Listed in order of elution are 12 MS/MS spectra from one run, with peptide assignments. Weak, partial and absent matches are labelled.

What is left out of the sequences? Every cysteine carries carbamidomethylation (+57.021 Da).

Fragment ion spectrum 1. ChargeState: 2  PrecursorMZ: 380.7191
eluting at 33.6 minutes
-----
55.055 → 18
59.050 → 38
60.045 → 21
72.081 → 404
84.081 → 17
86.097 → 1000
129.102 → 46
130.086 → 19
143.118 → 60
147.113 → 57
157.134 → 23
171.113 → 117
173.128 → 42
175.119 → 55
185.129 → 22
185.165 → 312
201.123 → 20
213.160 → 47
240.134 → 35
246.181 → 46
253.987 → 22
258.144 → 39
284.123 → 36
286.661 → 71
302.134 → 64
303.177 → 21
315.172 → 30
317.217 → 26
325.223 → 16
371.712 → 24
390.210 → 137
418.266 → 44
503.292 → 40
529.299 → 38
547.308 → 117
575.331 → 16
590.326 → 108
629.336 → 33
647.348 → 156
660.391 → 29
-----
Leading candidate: LGSLSQR (almost certain, 98%)
Cleavages seen: 6 of 6
Fragment matches:
mz,ion
60.045,imm S
86.097,imm L/I
143.118,a2
171.113,b2
173.128,internal-SL-CO
175.119,y1
201.123,internal-SL
240.134,b3-H2O
258.144,b3
286.661,y5-H2O++
303.177,y2
315.172,y6-H2O++
371.712,parent-H2O++
390.210,y3
503.292,y4
590.326,y5
629.336,y6-H2O
647.348,y6
Probable second peptide in the scan: VIETAVK, 2+, precursor 380.23. Ions: y1 147.113, b2 213.160, y2 246.181, y3 317.217, y4 418.266, y5 547.308, y6 660.391

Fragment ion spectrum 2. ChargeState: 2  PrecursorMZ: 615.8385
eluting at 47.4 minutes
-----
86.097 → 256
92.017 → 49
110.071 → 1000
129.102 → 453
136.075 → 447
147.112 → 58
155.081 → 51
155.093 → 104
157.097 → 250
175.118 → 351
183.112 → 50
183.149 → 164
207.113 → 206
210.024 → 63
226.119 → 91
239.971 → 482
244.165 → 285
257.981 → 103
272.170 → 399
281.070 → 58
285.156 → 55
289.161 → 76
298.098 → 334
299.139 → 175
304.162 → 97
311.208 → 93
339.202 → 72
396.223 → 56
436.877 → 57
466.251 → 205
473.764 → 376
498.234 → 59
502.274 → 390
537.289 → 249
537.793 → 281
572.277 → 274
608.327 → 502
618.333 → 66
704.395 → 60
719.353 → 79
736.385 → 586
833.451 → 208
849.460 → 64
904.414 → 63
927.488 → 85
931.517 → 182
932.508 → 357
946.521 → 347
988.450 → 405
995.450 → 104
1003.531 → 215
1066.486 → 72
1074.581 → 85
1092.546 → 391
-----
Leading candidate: GVAGPIQAAGHPR (almost certain, 99%)
Cleavages seen: 10 of 12
Fragment matches:
mz,ion
86.097,imm L/I
110.071,imm H
129.102,a2
155.081,internal-GP
157.097,b2
175.118,y1
226.119,internal-AGP
272.170,y2
285.156,b4
339.202,internal-PIQ
396.223,internal-GPIQ
466.251,y4
473.764,y9++
502.274,y10++
537.289,y5
537.793,y11++
608.327,y6
719.353,y7-NH3
736.385,y7
849.460,y8
946.521,y9
1003.531,y10
1074.581,y11

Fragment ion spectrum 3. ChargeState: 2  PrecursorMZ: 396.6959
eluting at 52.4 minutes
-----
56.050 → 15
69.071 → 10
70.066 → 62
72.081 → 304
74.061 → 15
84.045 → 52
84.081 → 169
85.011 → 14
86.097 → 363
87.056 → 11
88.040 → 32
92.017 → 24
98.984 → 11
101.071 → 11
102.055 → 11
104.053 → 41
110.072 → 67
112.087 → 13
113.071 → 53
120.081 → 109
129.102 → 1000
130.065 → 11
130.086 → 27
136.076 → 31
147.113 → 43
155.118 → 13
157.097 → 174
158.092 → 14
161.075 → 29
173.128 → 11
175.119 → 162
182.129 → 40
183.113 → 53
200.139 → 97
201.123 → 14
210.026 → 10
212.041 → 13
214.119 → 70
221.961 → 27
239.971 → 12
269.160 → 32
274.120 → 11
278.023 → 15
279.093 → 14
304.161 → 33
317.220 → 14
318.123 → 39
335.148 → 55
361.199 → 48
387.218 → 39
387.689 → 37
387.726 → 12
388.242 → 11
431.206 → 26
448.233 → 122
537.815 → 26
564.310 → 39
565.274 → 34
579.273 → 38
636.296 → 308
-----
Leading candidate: GVGMLCR (almost certain, 99%)
Cleavages seen: 5 of 6
Fragment matches:
mz,ion
72.081,imm V
86.097,imm L/I
104.053,imm M
112.087,imm R-NH3
129.102,a2
157.097,b2
158.092,y1-NH3
175.119,y1
214.119,b3
274.120,internal-LC
318.123,y2-NH3
335.148,y2
387.689,parent-H2O++
431.206,y3-NH3
448.233,y3
579.273,y4
636.296,y5

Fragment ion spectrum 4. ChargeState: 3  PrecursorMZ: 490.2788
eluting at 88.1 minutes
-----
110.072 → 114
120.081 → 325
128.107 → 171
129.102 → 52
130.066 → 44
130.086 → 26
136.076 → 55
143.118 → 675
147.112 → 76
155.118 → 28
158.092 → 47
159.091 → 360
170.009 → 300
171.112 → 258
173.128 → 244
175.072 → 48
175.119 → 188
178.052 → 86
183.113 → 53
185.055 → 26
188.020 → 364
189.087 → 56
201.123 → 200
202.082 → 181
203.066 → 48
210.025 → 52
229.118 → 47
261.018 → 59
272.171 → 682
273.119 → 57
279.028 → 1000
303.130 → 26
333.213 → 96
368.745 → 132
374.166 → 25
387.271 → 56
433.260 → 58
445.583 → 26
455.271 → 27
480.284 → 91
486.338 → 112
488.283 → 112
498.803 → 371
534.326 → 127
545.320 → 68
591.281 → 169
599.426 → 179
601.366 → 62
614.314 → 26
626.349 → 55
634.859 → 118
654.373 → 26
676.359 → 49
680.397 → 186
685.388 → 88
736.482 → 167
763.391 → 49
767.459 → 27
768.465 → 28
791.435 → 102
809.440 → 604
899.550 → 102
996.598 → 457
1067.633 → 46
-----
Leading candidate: VTSNAPYHLVLVR (almost certain, 99%)
Cleavages seen: 10 of 12
Fragment matches:
mz,ion
110.072,imm H
136.076,imm Y
158.092,y1-NH3
173.128,a2
175.119,y1
183.113,b2-H2O
201.123,b2
273.119,internal-SNA
303.130,internal-TSN
368.745,y6++
374.166,internal-TSNA
387.271,y3
486.338,y4
498.803,y8++
534.326,y9++
599.426,y5
626.349,y11-NH3++
634.859,y11++
685.388,y12++
736.482,y6
899.550,y7
996.598,y8
1067.633,y9
Probable second peptide in the scan: AVESLFSVK, 2+, precursor 490.28. Ions: y1 147.112, b2 171.112, y3 333.213, y4 480.284, y6 680.397, y7 809.440

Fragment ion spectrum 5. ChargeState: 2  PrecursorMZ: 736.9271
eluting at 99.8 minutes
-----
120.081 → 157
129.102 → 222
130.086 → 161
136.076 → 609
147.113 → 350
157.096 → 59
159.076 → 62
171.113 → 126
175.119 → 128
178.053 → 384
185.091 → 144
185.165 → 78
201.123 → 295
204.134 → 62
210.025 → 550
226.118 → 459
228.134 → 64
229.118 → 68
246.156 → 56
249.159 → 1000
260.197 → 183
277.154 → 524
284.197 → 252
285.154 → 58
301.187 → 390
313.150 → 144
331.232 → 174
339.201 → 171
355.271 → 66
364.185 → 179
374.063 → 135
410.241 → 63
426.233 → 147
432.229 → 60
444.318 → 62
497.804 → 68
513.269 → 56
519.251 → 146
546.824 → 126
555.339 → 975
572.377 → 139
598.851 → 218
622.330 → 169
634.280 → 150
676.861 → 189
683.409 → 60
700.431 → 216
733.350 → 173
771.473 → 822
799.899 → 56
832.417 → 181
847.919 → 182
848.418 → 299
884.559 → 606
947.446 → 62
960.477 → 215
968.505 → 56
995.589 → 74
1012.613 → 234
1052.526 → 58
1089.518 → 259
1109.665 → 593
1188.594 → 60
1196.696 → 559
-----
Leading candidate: YISPQIAQQLALK (almost certain, 99%)
Cleavages seen: 11 of 12
Fragment matches:
mz,ion
129.102,y1-H2O
130.086,y1-NH3
136.076,imm Y
147.113,y1
157.096,internal-SP-CO
185.091,internal-SP
201.123,internal-IS
226.118,internal-PQ
249.159,a2
260.197,y2
277.154,b2
313.150,internal-SPQ
331.232,y3
339.201,internal-PQI
364.185,b3
410.241,internal-PQIA
426.233,internal-ISPQ
444.318,y4
546.824,y10-NH3++
555.339,y10++
572.377,y5
598.851,y11++
683.409,y6-NH3
700.431,y6
771.473,y7
884.559,y8
995.589,y9-NH3
1012.613,y9
1109.665,y10
1196.696,y11
Probable second peptide in the scan: IGLVEQVVDSGEAR, 2+, precursor 736.39. Ions: b2 171.113, y1 175.119, y2 246.156, b3 284.197, y5 519.251, y6 634.280, y7 733.350, y8 832.417, y9 960.477, y10 1089.518

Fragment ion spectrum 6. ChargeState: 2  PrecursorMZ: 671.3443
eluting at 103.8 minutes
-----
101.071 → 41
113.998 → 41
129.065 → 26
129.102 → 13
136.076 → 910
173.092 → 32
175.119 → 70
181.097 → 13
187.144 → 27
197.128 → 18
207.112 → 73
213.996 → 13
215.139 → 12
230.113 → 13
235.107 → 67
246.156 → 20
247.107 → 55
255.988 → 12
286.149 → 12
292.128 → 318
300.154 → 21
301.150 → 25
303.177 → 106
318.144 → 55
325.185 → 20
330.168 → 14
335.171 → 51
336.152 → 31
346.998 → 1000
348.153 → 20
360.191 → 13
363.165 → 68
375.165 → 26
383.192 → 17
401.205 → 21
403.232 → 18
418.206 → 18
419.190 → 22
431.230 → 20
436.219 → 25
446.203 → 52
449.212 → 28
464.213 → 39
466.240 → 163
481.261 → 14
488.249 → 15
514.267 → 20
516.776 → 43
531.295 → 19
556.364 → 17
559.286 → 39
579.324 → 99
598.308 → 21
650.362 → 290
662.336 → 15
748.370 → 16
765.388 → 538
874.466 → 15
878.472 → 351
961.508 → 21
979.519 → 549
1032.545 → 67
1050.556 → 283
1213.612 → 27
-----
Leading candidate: GAYATLDALYGAR (almost certain, 99%)
Cleavages seen: 11 of 12
Fragment matches:
mz,ion
101.071,a2
129.065,b2
136.076,imm Y
173.092,internal-AT
175.119,y1
187.144,internal-TL-CO
197.128,internal-TL-H2O
207.112,internal-AY-CO
215.139,internal-TL
235.107,internal-AY
246.156,y2
286.149,y3-NH3
292.128,b3
300.154,internal-LDA
303.177,y3
318.144,internal-YAT-H2O
330.168,internal-TLD
335.171,a4
336.152,internal-YAT
363.165,b4
401.205,internal-ATLD
431.230,y8-NH3++
436.219,a5
446.203,b5-H2O
449.212,y4-NH3
464.213,b5
466.240,y4
481.261,y9-H2O++
516.776,y10-H2O++
559.286,b6-H2O
579.324,y5
598.308,y11-H2O++
650.362,y6
662.336,parent-H2O++
765.388,y7
878.472,y8
961.508,y9-H2O
979.519,y9
1032.545,y10-H2O
1050.556,y10
1213.612,y11

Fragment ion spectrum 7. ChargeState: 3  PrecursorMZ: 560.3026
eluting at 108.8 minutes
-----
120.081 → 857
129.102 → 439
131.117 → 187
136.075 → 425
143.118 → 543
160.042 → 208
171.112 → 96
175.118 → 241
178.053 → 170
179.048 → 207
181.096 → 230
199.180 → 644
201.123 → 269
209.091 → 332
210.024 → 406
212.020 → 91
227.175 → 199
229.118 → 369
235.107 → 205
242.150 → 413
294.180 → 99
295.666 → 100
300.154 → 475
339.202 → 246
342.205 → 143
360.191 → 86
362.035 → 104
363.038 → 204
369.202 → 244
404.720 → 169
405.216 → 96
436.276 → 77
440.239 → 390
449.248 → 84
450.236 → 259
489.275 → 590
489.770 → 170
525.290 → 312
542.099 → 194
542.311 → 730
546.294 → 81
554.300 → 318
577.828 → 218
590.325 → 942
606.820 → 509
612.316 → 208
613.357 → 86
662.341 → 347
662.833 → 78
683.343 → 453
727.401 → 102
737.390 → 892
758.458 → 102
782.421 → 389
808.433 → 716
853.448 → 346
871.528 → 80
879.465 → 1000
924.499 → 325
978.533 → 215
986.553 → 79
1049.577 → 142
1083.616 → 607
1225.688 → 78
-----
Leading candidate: QPLQYAVAAFTGKER (almost certain, 99%)
Cleavages seen: 11 of 14
Fragment matches:
mz,ion
120.081,imm F
136.075,imm Y
143.118,internal-AV-CO
171.112,internal-AV
175.118,y1
209.091,b2-NH3
235.107,internal-YA
242.150,internal-LQ
295.666,y5++
339.202,b3
360.191,y6-H2O++
369.202,y6++
404.720,y7++
440.239,y8++
449.248,b4-H2O
450.236,b4-NH3
489.275,y4
489.770,y9++
525.290,y10++
554.300,parent-H2O+++
590.325,y5
606.820,y11++
612.316,b5-H2O
662.341,y12-NH3++
683.343,b6-H2O
727.401,y13++
737.390,y6
782.421,b7-H2O
808.433,y7
853.448,b8-H2O
879.465,y8
924.499,b9-H2O
978.533,y9
1049.577,y10

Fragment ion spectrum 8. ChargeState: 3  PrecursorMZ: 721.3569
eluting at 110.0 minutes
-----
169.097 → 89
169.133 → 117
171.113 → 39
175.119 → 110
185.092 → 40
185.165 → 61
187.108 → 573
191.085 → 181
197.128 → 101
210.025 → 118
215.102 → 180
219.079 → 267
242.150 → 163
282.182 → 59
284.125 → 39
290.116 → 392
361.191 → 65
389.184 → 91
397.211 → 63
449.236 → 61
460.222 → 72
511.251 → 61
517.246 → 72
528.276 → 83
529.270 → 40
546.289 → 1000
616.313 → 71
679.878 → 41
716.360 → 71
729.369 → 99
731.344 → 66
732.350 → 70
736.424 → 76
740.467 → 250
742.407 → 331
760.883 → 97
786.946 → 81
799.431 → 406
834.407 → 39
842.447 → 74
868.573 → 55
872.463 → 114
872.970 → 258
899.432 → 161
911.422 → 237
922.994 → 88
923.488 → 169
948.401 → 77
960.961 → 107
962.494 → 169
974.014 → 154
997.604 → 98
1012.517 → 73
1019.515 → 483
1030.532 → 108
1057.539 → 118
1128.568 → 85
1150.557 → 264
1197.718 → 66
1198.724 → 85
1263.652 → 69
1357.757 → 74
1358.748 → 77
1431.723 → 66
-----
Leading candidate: SMAVAGVDPAIMGYGPVPSTNK (almost certain, 99%)
Cleavages seen: 15 of 21
Fragment matches:
mz,ion
169.097,internal-PA
169.133,internal-PV-CO
171.113,internal-AV
185.092,internal-PS
191.085,a2
197.128,internal-PV
219.079,b2
242.150,internal-AVA
282.182,internal-PAI
284.125,internal-DPA
290.116,b3
361.191,a4
389.184,b4
397.211,internal-DPAI
449.236,y4
460.222,b5
517.246,b6
528.276,y5-H2O
529.270,y5-NH3
546.289,y5
616.313,b7
716.360,y14++
731.344,b8
742.407,y7
799.431,y8
899.432,b10
962.494,y9
1012.517,b11
1019.515,y10
1150.557,y11
1263.652,y12
1431.723,y14
Probable second peptide in the scan: DVTTGDTLCSIEKPIILER, 3+, precursor 720.71. Ions: y1 175.119, b2 215.102, y6 740.467, y8 997.604, y10 1197.718, y11 1357.757

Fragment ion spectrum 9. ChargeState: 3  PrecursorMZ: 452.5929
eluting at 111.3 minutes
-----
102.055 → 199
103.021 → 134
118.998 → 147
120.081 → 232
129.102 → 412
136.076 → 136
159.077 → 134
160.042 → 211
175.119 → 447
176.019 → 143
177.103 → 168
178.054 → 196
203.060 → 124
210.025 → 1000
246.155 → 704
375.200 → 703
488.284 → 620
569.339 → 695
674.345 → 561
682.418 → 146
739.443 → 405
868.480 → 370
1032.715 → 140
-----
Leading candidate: GLRIELGEIEAR (about even, 50%); else GLRLELGEIEAR (about even, 50%)
The sequence fits with Ile and with Leu.
Fragment matches for the first candidate:
mz,ion
102.055,imm E
175.119,y1
246.155,y2
375.200,y3
488.284,y4
569.339,b5
674.345,y6
682.418,b6
739.443,b7
868.480,b8

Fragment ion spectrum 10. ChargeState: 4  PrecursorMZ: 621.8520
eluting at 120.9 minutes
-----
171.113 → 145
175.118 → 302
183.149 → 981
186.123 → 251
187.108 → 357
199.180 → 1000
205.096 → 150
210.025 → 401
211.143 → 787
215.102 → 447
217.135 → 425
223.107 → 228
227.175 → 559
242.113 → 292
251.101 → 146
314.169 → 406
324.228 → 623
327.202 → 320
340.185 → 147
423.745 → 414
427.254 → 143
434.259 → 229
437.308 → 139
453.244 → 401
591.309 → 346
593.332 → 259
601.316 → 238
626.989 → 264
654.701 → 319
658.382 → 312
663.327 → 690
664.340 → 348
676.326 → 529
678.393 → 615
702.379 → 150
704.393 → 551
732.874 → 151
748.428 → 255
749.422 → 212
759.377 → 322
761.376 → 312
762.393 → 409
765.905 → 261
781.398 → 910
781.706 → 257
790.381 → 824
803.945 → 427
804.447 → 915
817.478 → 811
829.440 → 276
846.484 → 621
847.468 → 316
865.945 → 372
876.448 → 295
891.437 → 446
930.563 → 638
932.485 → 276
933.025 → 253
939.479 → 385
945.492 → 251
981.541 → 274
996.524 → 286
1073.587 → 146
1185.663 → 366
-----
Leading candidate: VAPLLLFAECGKPLEPAPKPSLH (highly likely, 90%)
Cleavages seen: 9 of 22
Fragment matches:
mz,ion
171.113,b2
423.745,y8++
453.244,y4
593.332,y11++
678.393,y6
749.422,y7
765.905,y14++
846.484,y8
865.945,y16++
939.479,y17++
1185.663,y11

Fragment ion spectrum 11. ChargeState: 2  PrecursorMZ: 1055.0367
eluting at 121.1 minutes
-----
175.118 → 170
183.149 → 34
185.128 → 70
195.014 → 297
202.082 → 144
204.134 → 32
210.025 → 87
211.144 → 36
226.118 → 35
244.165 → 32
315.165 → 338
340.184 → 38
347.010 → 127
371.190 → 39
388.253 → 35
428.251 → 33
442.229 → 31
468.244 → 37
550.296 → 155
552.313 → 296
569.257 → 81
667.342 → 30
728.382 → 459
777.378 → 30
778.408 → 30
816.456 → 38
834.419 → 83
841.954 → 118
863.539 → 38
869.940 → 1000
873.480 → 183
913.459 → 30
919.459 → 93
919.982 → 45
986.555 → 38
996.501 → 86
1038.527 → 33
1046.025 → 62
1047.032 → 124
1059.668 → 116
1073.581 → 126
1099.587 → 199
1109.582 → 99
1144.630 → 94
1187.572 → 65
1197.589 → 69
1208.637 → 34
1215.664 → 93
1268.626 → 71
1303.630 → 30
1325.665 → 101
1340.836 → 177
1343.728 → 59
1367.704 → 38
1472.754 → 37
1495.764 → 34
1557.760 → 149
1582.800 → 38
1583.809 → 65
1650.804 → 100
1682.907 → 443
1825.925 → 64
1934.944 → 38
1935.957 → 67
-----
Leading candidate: ALADAPDAVADLYRDTYLR (highly likely, 90%)
Cleavages seen: 8 of 18
Fragment matches:
mz,ion
175.118,y1
185.128,b2
371.190,b4
442.229,b5
552.313,y4
569.257,internal-PDAVAD
667.342,y5
728.382,y12++
777.378,y13-NH3++
834.419,y14++
869.940,y15++
1046.025,parent-H2O++
1099.587,y8
1197.589,y9-NH3
1367.704,y11-NH3
1557.760,b15
1650.804,y14-NH3
1934.944,b18
1935.957,b18 isotope
Probable second peptide in the scan: SNLLPLEQAASLGGTAAQALGK, 2+, precursor 1055.59. Ions: b2 202.082, y2 204.134, b3 315.165, y4 388.253, b4 428.251, y9 816.456, y10 873.480, y11 986.555, y13 1144.630, y14 1215.664, y15 1343.728, y18 1682.907

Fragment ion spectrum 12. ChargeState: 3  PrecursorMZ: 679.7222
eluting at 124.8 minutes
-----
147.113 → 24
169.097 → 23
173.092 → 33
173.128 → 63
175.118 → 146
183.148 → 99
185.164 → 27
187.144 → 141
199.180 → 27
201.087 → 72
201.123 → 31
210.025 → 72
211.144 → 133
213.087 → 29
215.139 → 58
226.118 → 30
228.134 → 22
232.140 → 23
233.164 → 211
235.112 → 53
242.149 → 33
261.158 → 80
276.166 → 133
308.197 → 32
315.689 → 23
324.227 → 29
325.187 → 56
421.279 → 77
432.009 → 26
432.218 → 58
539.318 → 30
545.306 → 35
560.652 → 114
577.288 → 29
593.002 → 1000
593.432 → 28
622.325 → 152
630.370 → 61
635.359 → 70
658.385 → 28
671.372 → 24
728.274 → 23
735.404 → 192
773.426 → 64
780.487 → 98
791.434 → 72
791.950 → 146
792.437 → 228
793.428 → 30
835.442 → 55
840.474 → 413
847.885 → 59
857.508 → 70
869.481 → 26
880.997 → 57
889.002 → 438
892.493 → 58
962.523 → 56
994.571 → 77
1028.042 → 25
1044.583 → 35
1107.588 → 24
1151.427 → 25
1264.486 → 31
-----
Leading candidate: FLPPLIIGAEQIDEVARR (highly likely, 90%)
Cleavages seen: 7 of 17
Fragment matches:
mz,ion
175.118,y1
233.164,a2
242.149,internal-IGA
261.158,b2
308.197,internal-LPP
315.689,y5++
324.227,internal-PLI
421.279,internal-LPPL
560.652,y15+++
593.002,y16+++
622.325,y11++
630.370,y5
735.404,y13++
791.950,y14++
840.474,y15++
889.002,y16++

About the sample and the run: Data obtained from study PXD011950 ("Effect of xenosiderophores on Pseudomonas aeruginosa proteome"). Derived from Pseudomonas aeruginosa PAO1. The study asks how Pseudomonas aeruginosa changes its proteome when it senses siderophores made by other microbes (xenosiderophores). PAO1 was grown under iron starvation with or without different xenosiderophores, and cell lysates were analysed by shotgun proteomics in biological triplicates. Cells lysed by sonication; protein precipitated with ammonium acetate in methanol, reduced, alkylated and digested with trypsin; nanoLC-MS/MS on an EASY-nLC 1000 with a Q Exactive Plus, label-free shotgun proteomics. The peptides result from digestion with trypsin.